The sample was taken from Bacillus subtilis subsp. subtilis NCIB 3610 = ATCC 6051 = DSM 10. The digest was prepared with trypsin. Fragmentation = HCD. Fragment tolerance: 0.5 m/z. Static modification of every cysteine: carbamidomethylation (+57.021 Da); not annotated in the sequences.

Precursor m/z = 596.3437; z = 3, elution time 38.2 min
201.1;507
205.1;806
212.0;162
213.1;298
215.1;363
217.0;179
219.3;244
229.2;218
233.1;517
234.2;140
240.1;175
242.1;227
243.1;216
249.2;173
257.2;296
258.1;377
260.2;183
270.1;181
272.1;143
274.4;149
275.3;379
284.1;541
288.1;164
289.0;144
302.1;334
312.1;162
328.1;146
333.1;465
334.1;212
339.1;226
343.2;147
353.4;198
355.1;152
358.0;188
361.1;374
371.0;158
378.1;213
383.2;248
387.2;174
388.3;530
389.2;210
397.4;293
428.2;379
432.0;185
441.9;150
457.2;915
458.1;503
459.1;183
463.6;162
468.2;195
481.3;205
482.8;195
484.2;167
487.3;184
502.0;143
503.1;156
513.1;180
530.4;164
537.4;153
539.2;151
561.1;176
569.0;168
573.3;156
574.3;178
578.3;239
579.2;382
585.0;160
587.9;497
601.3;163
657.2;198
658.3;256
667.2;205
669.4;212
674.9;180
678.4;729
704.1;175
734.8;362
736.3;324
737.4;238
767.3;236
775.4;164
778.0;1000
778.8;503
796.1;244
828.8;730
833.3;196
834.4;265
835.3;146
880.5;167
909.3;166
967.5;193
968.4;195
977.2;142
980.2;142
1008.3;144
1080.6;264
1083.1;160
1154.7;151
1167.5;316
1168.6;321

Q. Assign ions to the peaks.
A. 275.3 [y2+], 388.3 [y3+], 428.2 [y7++], 1154.7 [y10+], 678.4 [y12++], 734.8 [y13++], 778.0 [y14++], 828.8 [y15++], 233.1 [b2+], 257.2 [y2-H2O+], 215.1 [b2-H2O+], 205.1 [a2+], 302.1 [b3-H2O+ or y5++]

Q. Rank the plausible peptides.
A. MTSLSIAIDRPVDIKK (0.99)